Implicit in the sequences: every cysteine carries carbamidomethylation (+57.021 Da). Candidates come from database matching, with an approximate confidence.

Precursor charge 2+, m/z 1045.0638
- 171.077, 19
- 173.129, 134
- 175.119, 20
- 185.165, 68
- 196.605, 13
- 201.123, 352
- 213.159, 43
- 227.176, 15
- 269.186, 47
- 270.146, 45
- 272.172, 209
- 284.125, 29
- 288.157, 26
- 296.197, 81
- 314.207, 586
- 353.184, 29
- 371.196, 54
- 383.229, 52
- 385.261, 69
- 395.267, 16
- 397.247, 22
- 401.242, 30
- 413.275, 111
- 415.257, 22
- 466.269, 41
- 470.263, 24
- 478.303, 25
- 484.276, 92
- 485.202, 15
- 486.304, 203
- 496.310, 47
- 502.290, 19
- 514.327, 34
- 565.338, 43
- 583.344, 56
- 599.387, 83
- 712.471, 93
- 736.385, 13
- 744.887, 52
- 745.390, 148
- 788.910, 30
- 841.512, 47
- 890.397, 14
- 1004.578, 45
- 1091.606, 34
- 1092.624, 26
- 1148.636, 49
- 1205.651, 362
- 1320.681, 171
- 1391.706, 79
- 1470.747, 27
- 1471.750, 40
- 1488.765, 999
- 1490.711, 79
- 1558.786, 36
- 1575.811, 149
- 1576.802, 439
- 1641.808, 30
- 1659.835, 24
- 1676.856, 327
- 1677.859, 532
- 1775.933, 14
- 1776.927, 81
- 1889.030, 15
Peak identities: y(1) at 175.12, y(2) at 272.17, y(3) at 385.26, y(4) at 486.30, y(5) at 599.39, y(6) at 712.47, y(7) at 841.51, y(8) at 1004.58, y(9) at 1091.61, y(10) at 1148.64, y(11) at 1205.65, y(12) at 1320.68, y(13) at 1391.71, y(14) at 1488.77, y(14) 2+ at 744.89, y(15) at 1575.81, y(16) at 1676.86, y(17) at 1775.93, b(2) at 201.12, b(3) at 314.21, b(4) at 413.28, b(5) at 514.33, y(14)-H2O at 1470.75, y(14)-NH3 at 1471.75, y(14)-NH3 2+ at 736.39, y(15)-NH3 at 1558.79, y(16)-NH3 at 1659.84, b(3)-H2O at 296.20, b(4)-H2O at 395.27, b(5)-H2O at 496.31, b(6)-H2O at 583.34, a(2) at 173.13, internal LV-CO at 185.17, internal LV at 213.16, internal IL at 227.18, internal VTS-H2O at 270.15, internal PAD at 284.13, internal VTS at 288.16, internal LVTS at 401.24, internal PADGGS at 485.20, y(16) 13C at 1677.86
Candidate: SILVTSPADGGSYELITLPR
Posterior probability: 99%
Monoisotopic mass: 2088.1103 Da
Precursor error: +1.3 ppm
Intensity explained: 80%
Cleavages seen: 18 of 19
Neutral mass: 2088.113 Da
Order taken from the database: S1-I2

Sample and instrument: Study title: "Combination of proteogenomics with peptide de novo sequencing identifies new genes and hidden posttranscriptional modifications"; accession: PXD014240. Species: Sordaria macrospora. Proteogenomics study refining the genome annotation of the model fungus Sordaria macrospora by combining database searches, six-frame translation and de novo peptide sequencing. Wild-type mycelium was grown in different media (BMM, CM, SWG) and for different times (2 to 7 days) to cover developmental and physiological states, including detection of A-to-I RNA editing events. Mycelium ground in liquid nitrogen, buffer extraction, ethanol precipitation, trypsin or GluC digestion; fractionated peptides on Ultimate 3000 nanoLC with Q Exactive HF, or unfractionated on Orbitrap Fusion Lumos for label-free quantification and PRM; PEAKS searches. Sample details: strain: R19027 (wild type); genotype: wild type; genome: PRJNA391581; material: mycelium; time: 7 days; medium: BMM liquid medium; method: trypsin digestion, pH 8. Protease: trypsin.